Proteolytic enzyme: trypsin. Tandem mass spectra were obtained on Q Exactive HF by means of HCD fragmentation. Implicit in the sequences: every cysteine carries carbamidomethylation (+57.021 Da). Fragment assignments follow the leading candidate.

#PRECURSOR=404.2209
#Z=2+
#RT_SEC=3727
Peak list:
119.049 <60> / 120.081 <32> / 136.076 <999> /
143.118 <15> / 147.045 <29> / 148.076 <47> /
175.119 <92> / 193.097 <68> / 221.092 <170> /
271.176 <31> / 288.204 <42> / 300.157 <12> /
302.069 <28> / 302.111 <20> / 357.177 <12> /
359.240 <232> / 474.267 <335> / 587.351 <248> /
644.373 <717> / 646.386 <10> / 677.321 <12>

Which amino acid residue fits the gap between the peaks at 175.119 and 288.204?
For a gap of 113.085, the match is leucine or isoleucine (L/I), with residue mass 113.084.

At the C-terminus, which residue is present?
Arginine, symbol R.

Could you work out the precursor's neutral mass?
Taking the proton mass 1.00728 off the m/z and then multiplying by 2 gives 806.427 Da.

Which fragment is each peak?
136.076	immonium Y
175.119	y(1)+
193.097	a(2)+
221.092	b(2)+
271.176	y(2)-NH3+
288.204	y(2)+
300.157	LDA internal
357.177	GLDA internal
359.240	y(3)+
474.267	y(4)+
587.351	y(5)+
644.373	y(6)+

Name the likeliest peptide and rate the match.
YGLDALR (0.99)

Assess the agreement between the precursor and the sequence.
A theoretical m/z of 404.2216 puts the error at -1.7 ppm.

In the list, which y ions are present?
y1, y2, y3, y4, y5 and y6.